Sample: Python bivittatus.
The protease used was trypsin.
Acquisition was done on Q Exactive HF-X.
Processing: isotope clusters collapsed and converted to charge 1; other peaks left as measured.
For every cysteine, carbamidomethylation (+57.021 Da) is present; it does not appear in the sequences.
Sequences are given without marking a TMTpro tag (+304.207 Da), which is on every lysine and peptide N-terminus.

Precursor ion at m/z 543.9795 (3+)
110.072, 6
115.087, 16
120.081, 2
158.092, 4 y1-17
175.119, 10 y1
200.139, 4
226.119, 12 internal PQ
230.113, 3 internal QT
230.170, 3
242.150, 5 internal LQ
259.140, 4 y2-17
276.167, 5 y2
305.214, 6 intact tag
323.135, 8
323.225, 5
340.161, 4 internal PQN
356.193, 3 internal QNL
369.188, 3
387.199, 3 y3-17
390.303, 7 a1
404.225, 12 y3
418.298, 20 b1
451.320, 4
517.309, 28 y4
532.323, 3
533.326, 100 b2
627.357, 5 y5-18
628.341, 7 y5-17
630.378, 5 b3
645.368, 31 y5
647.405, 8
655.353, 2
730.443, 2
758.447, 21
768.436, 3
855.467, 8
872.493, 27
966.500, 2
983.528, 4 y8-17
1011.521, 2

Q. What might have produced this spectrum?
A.
1) IDPQNLQIQTR: 99%

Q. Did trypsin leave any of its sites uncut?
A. None.

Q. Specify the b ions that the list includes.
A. b1, b2 and b3.

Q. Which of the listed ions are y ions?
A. y1, y2, y3, y4 and y5.

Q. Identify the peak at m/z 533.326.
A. The ion at m/z 533.326 is b2, corresponding to the first 2 residues (ID), charge 1+.